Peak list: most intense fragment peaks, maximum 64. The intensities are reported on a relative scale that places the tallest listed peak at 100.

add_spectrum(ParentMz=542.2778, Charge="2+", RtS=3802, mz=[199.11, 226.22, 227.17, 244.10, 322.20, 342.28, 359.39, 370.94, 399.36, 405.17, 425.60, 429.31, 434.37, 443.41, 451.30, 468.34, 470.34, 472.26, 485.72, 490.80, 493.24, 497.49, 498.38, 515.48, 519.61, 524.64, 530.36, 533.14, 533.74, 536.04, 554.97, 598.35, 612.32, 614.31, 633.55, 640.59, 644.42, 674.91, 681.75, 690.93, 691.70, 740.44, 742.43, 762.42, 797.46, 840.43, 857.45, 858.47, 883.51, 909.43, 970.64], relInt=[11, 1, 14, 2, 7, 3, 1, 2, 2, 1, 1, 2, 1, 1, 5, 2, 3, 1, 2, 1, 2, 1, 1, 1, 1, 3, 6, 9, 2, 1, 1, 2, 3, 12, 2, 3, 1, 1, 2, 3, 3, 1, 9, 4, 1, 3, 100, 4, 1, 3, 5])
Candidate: IIDQYEFR
Confidence: high
Modified residues: none
Molecular formula: C50H74N12O15
Mass error: +1.3 ppm
Organism: Bacillus subtilis
Order not fixed by the main ion series: none
Peak assignments:
ion	m/z
a2	199.11
b2	227.17
y2	322.20
b3	342.28
y6 2+	429.31
y3	451.30
b4	470.34
y7 2+	485.72
precursor-H2O 2+	533.14
y4	614.31
y5	742.43
b6	762.42
y6-NH3	840.43
y6	857.45
y6 isotope	858.47
b7	909.43
y7	970.64

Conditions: Sample origin: Bacillus subtilis subsp. subtilis str. 168. Experimental condition: strain: 168 trp+; material: cells; extract: trypsin digest; method: LTQ Orbitrap Elite, CID. Digestion: trypsin. The spectra were recorded with CID fragmentation. Expect fragment mass errors of up to 0.5 m/z.